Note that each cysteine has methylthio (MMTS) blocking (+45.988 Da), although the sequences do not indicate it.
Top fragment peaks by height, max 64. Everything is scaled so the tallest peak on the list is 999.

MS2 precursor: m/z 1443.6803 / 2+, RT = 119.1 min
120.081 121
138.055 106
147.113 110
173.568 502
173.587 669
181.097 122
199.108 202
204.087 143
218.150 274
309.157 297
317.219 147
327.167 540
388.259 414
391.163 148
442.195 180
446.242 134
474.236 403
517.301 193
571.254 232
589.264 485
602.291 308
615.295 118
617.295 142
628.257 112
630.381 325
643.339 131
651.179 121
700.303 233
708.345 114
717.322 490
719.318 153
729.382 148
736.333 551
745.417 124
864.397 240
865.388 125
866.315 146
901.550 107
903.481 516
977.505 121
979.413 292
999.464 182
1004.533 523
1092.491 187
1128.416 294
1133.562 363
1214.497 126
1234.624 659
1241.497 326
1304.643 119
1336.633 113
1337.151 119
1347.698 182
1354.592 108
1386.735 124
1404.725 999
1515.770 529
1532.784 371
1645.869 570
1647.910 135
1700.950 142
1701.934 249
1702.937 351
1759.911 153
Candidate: FDPTQFQDCIIQGLTETGTDLEAVAK (secure, 99%)
Modified residues: only the fixed ones; Calculated monoisotopic mass: 2885.3463 Da; Matched intensity: 69%; Species: Mus musculus; Observed mass: 2885.346 Da; Order taken from the database: F1-Q5, G18-T19
Fragment annotation: 120.081 imm(F), 147.113 y1, 181.097 internal-PT-H2O, 199.108 internal-PT, 218.150 y2, 309.157 internal-PTQ-H2O, 317.219 y3, 327.167 internal-PTQ, 388.259 y4, 391.163 internal-FQD, 442.195 internal-DPTQ, 474.236 internal-PTQF, 517.301 y5, 571.254 b5-H2O, 589.264 b5, 602.291 internal-PTQFQ, 630.381 y6, 717.322 internal-PTQFQD, 736.333 b6, 745.417 y7, 864.397 b7, 903.481 y9, 979.413 b8, 1004.533 y10, 1128.416 b9, 1133.562 y11, 1234.624 y12, 1241.497 b10, 1347.698 y13, 1354.592 b11, 1386.735 y14-H2O, 1404.725 y14, 1515.770 y15-NH3, 1532.784 y15, 1645.869 y16

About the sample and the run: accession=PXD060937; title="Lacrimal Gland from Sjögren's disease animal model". The specimen is from Mus musculus. The sample: material: lacrimal gland; strain: BALB/c; health: healthy control; time: 38 weeks of age; extract: urea lysate, S-Trap tryptic digest. The proteins had been digested by trypsin. The spectra come from Orbitrap Fusion ETD, and fragmentation was by HCD.